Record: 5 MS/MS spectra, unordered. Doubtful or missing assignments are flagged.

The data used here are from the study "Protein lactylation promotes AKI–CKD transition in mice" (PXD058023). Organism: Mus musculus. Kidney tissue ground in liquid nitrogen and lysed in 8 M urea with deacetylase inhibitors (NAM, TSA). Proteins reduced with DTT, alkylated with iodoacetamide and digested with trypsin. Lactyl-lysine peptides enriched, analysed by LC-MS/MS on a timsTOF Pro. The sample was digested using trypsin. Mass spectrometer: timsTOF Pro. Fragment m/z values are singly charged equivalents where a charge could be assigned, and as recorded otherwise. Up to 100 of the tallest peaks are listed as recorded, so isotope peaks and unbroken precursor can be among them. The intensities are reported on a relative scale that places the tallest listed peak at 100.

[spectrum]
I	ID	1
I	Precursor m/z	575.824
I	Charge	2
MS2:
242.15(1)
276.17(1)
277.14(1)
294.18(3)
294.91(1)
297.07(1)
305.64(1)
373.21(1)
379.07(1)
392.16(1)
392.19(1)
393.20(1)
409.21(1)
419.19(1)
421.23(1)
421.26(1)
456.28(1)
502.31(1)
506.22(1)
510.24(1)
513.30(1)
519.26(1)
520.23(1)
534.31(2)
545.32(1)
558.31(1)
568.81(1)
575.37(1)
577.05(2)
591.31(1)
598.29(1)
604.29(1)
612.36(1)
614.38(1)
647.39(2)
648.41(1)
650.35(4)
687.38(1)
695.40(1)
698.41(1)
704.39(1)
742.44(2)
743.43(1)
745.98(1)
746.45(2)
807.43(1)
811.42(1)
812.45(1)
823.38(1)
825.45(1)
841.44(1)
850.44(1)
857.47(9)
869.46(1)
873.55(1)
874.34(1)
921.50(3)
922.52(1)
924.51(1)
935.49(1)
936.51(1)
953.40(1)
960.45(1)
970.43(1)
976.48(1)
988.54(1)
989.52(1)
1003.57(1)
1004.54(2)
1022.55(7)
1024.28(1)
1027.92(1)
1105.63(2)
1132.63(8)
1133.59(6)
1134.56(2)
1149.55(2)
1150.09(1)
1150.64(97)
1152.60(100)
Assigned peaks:
294.18  y2 +FK
409.21  y3 +D
650.35  y5 +LQ
921.50  y7 +AK[+72.0211]
1022.55  y8 +T
614.38  b5
742.44  b6 +Q
857.47  b7 +D
1004.54  b8 +F
519.26  y4-H2O
520.23  y4-NH3
242.15  b4-H2O++
1150.64  p
First choice: KTAK[+72.0211]LQDFK
Match confidence: weak, 40%
Also possible: other [weak, 60%]

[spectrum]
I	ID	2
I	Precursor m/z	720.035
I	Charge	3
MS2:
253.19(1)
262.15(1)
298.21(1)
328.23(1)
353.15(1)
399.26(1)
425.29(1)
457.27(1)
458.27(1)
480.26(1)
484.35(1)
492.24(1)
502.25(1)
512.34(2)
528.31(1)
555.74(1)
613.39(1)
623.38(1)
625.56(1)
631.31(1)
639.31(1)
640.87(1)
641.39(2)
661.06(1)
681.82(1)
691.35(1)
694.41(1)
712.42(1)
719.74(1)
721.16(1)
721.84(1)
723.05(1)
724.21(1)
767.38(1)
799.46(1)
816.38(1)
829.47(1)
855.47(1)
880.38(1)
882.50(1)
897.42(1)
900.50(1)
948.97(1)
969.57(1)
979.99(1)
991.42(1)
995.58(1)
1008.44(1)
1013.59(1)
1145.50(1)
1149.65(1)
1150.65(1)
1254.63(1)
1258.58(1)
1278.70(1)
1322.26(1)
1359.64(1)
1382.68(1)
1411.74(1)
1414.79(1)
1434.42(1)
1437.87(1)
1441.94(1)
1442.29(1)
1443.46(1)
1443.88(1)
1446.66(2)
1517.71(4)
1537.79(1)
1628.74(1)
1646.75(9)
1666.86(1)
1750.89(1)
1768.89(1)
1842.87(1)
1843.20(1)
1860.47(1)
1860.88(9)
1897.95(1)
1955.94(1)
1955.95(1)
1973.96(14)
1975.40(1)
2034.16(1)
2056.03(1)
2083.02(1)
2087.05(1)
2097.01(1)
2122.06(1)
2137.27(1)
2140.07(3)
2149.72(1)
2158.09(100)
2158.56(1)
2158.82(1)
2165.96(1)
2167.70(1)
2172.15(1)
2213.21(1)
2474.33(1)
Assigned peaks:
262.15  y2 +SR
492.24  y4 +TE
880.38  y7 +C[+57.0215]VE
1008.44  y8 +Q
1145.50  y9 +H
1258.58  y10 +I
1359.64  y11 +T
1446.66  y12 +S
1517.71  y13 +A
1646.75  y14 +E
1860.88  y15 +K[+86.0368]
1973.96  y16 +L
2087.05  y17 +L
298.21  b3 +ALL
512.34  b4 +K[+86.0368]
641.39  b5 +E
712.42  b6 +A
799.46  b7 +S
900.50  b8 +T
1013.59  b9 +I
1150.65  b10 +H
1278.70  b11 +Q
1666.86  b14 +C[+57.0215]VE
948.97  b16++ +TE
991.42  y8-NH3
1628.74  y14-H2O
1842.87  y15-H2O
1955.95  y16-H2O
623.38  b5-H2O
694.41  b6-H2O
882.50  b8-H2O
995.58  b9-H2O
484.35  a4
613.39  a5
2158.09  p
457.27  int LK[+86.0368]E
480.26  int TIHQ
502.25  int K[+86.0368]EAS
528.31  int LK[+86.0368]EA
First choice: ALLK[+86.0368]EASTIHQC[+57.0215]VETESR
Match confidence: weak, 40%
Also possible: other [weak, 60%]

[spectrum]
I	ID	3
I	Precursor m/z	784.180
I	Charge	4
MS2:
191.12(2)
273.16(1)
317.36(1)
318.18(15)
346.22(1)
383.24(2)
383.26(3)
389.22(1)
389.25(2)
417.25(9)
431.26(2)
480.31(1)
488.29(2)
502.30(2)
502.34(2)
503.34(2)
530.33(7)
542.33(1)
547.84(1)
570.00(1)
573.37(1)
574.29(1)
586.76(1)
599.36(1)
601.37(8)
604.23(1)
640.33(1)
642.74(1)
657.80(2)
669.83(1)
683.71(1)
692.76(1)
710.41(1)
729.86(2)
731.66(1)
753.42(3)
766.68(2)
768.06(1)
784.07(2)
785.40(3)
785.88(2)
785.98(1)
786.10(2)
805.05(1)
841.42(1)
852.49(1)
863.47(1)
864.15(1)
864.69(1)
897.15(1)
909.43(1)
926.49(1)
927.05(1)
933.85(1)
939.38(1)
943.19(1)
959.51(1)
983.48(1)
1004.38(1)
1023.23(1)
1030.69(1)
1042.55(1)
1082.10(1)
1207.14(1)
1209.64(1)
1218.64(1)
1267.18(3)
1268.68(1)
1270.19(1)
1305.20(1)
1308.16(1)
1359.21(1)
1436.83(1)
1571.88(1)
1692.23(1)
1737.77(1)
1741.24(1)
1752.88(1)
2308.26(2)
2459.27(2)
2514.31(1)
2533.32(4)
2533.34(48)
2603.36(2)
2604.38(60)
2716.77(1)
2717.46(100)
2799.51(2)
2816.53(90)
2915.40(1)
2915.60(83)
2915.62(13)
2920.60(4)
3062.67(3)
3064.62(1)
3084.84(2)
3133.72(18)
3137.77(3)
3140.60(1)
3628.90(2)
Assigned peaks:
383.24  y3 +HVK
640.33  y5 +QE
753.42  y6 +L
852.49  y7 +V
1436.83  y11
570.00  y13+++ +RD
1218.64  y19++
2533.32  y20 +P
1267.18  y20++
2604.38  y21 +A
2717.46  y22 +L
1359.21  y22++
2816.53  y23 +V
2915.60  y24 +V
3062.67  y25 +F
318.18  b3 +AFV
417.25  b4 +V
530.33  b5 +L
601.37  b6 +A
710.41  y11-NH3++
1209.64  y19-H2O++
2799.51  y23-NH3
389.25  a4
502.34  a5
574.29  int PEFLS
First choice: AFVVLAPEFLSHDRDQLTK[+114.0429]VLQEHVK
Match confidence: very weak, 35%
Also possible: other [moderate, 65%]

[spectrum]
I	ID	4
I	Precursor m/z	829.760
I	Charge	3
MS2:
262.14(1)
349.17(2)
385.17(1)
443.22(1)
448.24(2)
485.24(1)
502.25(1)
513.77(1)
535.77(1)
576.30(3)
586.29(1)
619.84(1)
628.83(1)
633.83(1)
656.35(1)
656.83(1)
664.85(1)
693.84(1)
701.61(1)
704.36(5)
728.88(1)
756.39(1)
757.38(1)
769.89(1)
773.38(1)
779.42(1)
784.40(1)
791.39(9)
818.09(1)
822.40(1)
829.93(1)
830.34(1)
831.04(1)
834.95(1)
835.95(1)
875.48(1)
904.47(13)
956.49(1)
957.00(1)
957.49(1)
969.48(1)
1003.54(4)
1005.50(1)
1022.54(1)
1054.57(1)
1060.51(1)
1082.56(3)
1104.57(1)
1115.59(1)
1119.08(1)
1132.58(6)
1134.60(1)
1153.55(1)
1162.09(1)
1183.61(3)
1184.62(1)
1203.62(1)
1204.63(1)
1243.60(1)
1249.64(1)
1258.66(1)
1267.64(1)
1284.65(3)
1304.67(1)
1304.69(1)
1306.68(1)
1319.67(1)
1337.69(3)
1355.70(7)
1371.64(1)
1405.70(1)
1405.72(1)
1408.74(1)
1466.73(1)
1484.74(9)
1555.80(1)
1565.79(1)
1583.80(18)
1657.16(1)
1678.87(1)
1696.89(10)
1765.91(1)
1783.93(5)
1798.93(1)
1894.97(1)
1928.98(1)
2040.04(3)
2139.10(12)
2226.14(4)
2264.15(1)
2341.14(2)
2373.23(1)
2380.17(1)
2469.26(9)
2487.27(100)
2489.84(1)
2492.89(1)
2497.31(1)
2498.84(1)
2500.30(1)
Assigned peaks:
262.14  y2 +DK
349.17  y3 +S
448.24  y4 +V
576.30  y5 +Q
704.36  y6 +Q
791.39  y7 +S
904.47  y8 +I
1003.54  y9 +V
1132.58  y10 +E
1203.62  y11 +A
1304.67  y12 +T
1405.72  y13 +T
1119.08  y19++
822.40  b6
969.48  b7 +F
485.24  b7++
1082.56  b8 +L
1183.61  b9 +T
1284.65  b10 +T
1355.70  b11 +A
1484.74  b12 +E
1583.80  b13 +V
1696.89  b14 +I
1783.93  b15 +S
956.49  b16++ +Q
2040.04  b17 +Q
2139.10  b18 +V
2226.14  b19 +S
2341.14  b20 +D
773.38  y7-H2O
1267.64  b10-NH3
633.83  b10-H2O++
1337.69  b11-H2O
1466.73  b12-H2O
1565.79  b13-H2O
1678.87  b14-H2O
1765.91  b15-H2O
1894.97  b16-NH3
1104.57  b19-H2O++
1162.09  b20-H2O++
1555.80  a13
2487.27  p
1184.62  b9 M+1
First choice: HIDDK[+114.0317]VFLTTAEVISQQVSDK
Match confidence: strong, 90%
Also possible: none
PTMs: glutarylation on K5
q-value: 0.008

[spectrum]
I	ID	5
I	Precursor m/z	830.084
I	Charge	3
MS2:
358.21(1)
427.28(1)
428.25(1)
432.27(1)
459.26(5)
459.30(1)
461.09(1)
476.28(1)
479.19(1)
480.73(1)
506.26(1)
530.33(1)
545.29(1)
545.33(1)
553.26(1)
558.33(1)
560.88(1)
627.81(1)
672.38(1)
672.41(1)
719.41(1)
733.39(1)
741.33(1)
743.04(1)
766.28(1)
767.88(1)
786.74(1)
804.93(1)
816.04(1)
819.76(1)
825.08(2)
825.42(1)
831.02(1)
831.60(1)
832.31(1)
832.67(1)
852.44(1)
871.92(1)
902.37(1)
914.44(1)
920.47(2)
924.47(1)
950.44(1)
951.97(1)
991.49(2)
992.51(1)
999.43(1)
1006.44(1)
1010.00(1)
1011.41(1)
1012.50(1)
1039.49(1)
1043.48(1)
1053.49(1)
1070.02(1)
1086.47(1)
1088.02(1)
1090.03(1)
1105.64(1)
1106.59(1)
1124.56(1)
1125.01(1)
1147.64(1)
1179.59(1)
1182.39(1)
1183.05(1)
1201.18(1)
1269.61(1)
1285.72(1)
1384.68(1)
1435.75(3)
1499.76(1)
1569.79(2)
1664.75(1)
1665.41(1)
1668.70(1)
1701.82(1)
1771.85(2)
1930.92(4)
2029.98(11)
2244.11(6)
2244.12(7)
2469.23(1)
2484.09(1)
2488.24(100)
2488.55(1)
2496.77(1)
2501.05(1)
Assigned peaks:
476.28  y4
920.47  y8
991.49  y9 +A
1435.75  y13
1701.82  y15 +EH
1930.92  y17 +ND
2029.98  y18 +V
2244.12  y19 +K[+86.0368]
459.26  b3 +MLK[+86.0368]
558.33  b4 +V
672.38  b5 +N
1053.49  b8 +DEH
1384.68  b11 +PAY
950.44  b16++
358.21  y3-NH3
2488.24  p
428.25  int K[+86.0368]VN
First choice: MLK[+86.0368]VNDEHPAYLASDEITTVR
Match confidence: weak, 40%
Also possible: other [weak, 60%]